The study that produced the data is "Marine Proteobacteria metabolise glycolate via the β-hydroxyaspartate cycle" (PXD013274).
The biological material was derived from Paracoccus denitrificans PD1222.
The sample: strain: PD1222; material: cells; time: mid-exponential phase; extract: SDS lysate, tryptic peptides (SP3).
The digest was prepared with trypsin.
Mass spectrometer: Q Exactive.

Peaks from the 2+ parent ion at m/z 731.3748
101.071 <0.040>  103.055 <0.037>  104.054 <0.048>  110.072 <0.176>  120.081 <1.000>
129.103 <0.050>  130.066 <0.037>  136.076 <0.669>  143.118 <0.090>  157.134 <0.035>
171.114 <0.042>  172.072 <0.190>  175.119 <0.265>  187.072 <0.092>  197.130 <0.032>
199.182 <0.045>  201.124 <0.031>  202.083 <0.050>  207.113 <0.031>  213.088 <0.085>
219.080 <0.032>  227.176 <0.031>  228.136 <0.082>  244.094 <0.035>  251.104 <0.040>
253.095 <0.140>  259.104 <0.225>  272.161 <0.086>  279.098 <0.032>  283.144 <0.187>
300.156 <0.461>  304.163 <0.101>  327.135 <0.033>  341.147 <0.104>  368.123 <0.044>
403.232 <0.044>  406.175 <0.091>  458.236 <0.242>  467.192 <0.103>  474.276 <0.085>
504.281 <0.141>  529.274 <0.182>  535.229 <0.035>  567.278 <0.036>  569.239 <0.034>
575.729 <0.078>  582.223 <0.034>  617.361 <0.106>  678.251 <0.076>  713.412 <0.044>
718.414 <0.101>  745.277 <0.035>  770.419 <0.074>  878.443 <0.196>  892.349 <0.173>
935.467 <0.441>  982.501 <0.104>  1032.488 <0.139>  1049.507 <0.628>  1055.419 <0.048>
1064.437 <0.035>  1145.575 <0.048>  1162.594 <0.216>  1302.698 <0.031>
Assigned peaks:
ion	m/z
y1	175.12
y2	304.16
y3	403.23
y4	504.28
y5	617.36
y6	718.41
y7	878.44
y8	935.47
y9	1049.51
y10	1162.59
b2	187.07
b3	300.16
y9-NH3	1032.49
y10-NH3	1145.58
b6-NH3	567.28
a3	272.16
ID: ADILNGC[+57.0215]TLTVER (confident, 99%)
PTMs: carbamidomethylation on C7 | Molecular formula: C60H104N18O22S | Calculated monoisotopic mass: 1460.7293 Da | Precursor error: +3.9 ppm | Explained intensity: 37% | Backbone bonds with an ion: 11 of 12 | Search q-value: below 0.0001 | Organism: Paracoccus denitrificans | Residues whose order the peaks leave open: A1-D2